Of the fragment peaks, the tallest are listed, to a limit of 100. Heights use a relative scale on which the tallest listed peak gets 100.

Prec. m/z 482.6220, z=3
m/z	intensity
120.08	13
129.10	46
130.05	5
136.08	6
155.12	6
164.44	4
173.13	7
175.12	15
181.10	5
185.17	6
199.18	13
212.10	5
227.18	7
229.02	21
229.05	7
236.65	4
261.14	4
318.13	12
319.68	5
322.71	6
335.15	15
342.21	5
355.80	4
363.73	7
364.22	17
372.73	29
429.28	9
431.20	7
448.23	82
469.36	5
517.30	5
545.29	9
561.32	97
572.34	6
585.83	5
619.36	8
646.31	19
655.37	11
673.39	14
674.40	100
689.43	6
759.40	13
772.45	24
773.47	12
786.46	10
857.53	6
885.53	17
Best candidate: KVKTDTVLILC[+57.0215]R (99%)
Elemental formula: C63H116N18O18S
Monoisotopic mass: 1444.8436 Da
Share of listed intensity explained: 56%
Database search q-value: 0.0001
From protein: Calcyclin-binding protein (CACYBP, Q9HB71)
Position in protein: 144-155
Organism: Homo sapiens
Neutral mass: 1444.844 Da
Stretches of unproven order: K1-D5
Peaks accounted for:
175.12,y1+
335.15,y2+
448.23,y3+
561.32,y4+
674.40,y5+
773.47,y6+
572.34,b5+
673.39,b6+
772.45,b7+
885.53,b8+
318.13,y2-NH3+
431.20,y3-NH3+
655.37,b6-H2O+

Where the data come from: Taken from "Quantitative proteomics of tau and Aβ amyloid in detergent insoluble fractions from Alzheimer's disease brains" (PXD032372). Species of origin: Homo sapiens. Conditions of this sample: material: frontal cortex; clinical group: Alzheimer's disease. Proteolytic enzyme: Lys-N. Note that the data were acquired on Orbitrap Eclipse with HCD fragmentation.